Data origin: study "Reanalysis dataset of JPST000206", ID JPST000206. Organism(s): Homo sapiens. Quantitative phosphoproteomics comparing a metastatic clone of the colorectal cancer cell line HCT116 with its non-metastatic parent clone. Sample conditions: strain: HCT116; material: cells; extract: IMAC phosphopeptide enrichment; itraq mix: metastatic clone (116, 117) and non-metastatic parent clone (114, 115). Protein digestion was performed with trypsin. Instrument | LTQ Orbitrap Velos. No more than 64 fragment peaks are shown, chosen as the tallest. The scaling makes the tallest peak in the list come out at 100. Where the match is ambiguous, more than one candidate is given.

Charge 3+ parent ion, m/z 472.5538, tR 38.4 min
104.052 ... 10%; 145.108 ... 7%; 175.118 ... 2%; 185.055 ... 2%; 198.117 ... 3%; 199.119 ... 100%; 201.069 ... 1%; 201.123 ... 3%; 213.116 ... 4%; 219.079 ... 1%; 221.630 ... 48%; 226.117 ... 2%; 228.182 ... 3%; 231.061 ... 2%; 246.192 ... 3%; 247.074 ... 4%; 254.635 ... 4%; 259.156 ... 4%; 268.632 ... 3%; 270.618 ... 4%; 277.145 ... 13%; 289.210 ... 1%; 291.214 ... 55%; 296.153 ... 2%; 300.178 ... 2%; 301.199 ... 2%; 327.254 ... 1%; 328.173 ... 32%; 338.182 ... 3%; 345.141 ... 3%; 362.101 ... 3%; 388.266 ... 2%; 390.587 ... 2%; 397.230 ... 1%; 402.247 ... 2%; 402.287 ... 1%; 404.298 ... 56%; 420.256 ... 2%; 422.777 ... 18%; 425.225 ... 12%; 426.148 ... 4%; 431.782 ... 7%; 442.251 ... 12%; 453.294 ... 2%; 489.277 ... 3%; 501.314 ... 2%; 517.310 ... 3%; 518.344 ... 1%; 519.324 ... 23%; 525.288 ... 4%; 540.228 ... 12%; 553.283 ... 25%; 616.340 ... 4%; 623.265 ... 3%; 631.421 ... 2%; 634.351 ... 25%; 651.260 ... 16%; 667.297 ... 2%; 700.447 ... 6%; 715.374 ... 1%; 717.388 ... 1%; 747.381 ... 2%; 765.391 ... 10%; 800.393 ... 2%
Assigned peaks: 104.052 M immonium; 145.108 cleaved tag; 219.079 internal MD-CO; 226.117 internal PQ; 231.061 internal DD; 247.074 internal MD; 291.214 y1; 328.173 b3-H3PO4; 362.101 internal MDD; 404.298 y2; 425.225 b4-H3PO4; 426.148 b3; 501.314 y3-H2O; 519.324 y3; 553.283 b5-H3PO4; 616.340 y4-H2O; 623.265 a5; 634.351 y4; 651.260 b5; 747.381 y5-H2O; 765.391 y5
Top hit: (+144.10)-GGS(+79.97)PQMDDIK(+144.10) 99%
Chemical formula: C50[13C]6H95N14[15N]2O22PS | Calculated monoisotopic mass: 1414.6407 Da | Precursor error: -0.8 ppm | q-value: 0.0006 | Observed mass: 1414.640 Da | Stretches of unproven order: G1-S3, P4-Q5